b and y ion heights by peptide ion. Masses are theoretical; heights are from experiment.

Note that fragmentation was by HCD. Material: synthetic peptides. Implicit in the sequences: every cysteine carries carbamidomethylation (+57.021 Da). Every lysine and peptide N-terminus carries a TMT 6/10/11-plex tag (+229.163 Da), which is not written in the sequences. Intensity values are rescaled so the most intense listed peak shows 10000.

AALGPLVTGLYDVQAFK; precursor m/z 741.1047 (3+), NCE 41
262.176 200 "y2^2"
301.207 1100 "b1"
372.244 2500 "b2"
376.276 5400 "y1"
485.328 2900 "b3"
523.344 5801 "y2"
542.350 10000 "b4"
594.381 5098 "y3"
639.403 800 "b5"
722.440 2800 "y4"
752.487 9399 "b6"
821.508 1100 "y5"
851.555 2600 "b7"
936.535 1300 "y6"
952.603 900 "b8"
1009.624 2200 "b9"
1099.599 600 "y7"
1122.708 500 "b10"
1269.704 100 "y9"
1400.799 300 "b12"

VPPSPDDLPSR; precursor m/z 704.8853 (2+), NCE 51
175.119 7300 "y1"
262.151 800 "y2"
329.239 4199 "b1"
359.204 4500 "y3"
400.201 200 "y7^2"
426.291 400 "b2"
472.288 10000 "y4"
587.315 2300 "y5"
610.376 300 "b4"
702.342 900 "y6"
799.394 800 "y7"
886.427 400 "y8"
983.479 300 "y9"
1080.532 200 "y10"

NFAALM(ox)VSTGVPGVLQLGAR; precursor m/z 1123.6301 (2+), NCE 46
175.119 2700 "y1"
246.156 400 "y2"
303.178 800 "y3"
344.213 10000 "b1"
416.262 900 "y4"
491.282 7300 "b2"
544.320 700 "y5"
562.319 8301 "b3"
633.356 7202 "b4"
657.404 500 "y6"
746.440 2600 "b5"
756.473 200 "y7"
813.494 200 "y8"
910.547 1500 "y9"
1009.615 200 "y10"
1066.637 1200 "y11"
1167.684 500 "y12"
1254.716 300 "y13"
1353.785 300 "y14"

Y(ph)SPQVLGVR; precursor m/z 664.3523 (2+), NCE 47
175.119 10000 "y1"
274.187 1100 "y2"
331.209 2200 "y3"
444.293 2000 "y4"
473.200 3899 "b1"
543.361 1000 "y5"
560.232 7002 "b2"
657.285 300 "b3"
671.420 300 "y6"
768.473 1400 "y7"
785.343 4600 "b4"
855.505 500 "y8"
884.412 900 "b5"
1153.586 300 "b8"

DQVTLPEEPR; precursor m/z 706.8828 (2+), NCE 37
175.119 1801 "y1"
272.172 10000 "y2"
345.197 2200 "b1"
401.214 800 "y3"
473.256 2200 "b2"
572.324 1801 "b3"
627.310 1200 "y5"
673.372 3301 "b4"
740.394 500 "y6"
786.456 3201 "b5"
841.441 900 "y7"
883.509 100 "b6"
940.510 500 "y8"
1012.551 900 "b7"
1068.568 1300 "y9"
1141.594 1100 "b8"

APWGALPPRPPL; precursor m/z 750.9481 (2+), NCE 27
229.155 300 "y2"
301.207 10000 "b1"
326.207 2900 "y3"
398.260 300 "b2"
584.339 600 "b3"
588.348 5898 "b9^2"
600.848 2200 "y11^2"
636.874 200 "b10^2"
641.361 500 "b4"
676.414 5400 "y6"
685.401 600 "b11^2"
712.398 1300 "b5"
789.498 700 "y7"
825.482 3899 "b6"
860.535 300 "y8"
917.557 700 "y9"
1175.689 800 "b9"
1200.689 6401 "y11"
1272.741 300 "b10"